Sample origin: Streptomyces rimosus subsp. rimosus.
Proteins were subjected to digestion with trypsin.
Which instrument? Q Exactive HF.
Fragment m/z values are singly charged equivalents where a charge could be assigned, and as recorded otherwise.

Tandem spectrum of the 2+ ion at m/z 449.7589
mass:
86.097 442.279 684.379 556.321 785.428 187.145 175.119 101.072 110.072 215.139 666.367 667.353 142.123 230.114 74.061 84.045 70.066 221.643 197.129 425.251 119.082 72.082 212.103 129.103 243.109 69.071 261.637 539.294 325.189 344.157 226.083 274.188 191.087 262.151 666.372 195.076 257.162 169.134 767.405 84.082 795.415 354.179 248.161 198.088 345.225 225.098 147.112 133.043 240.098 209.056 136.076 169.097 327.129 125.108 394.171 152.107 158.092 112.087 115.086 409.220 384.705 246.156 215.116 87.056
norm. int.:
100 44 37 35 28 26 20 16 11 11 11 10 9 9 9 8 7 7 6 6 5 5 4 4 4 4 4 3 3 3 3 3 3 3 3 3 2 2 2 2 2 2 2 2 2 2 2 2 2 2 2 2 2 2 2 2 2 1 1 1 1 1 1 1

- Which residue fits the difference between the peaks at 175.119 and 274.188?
  Gap: 99.069 | Match: valine (V) | Residue mass: 99.068

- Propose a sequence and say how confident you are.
  ITQNPAVR (prob. 99%)

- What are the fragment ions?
    175.12 y1 +R
  274.19 y2 +V
  345.23 y3 +A
  442.28 y4 +P
  221.64 y4++
  556.32 y5 +N
  684.38 y6 +Q
  785.43 y7 +T
  215.14 b2 +IT
  158.09 y1-NH3
  257.16 y2-NH3
  425.25 y4-NH3
  539.29 y5-NH3
  667.35 y6-NH3
  384.71 y7-NH3++
  197.13 b2-H2O
  325.19 b3-H2O
  187.15 a2
  169.10 int. PA
  212.10 int. NP
  215.12 int. QN-CO
  230.11 int. TQ
  243.11 int. QN
  344.16 int. TQN
  70.07 P immonium
  72.08 V immonium
  74.06 T immonium
  84.05 Q-NH3 immonium
  86.10 L/I immonium
  87.06 N immonium
  101.07 Q immonium
  112.09 R-NH3 immonium

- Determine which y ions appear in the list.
  y1, y2, y3, y4, y5, y6 and y7.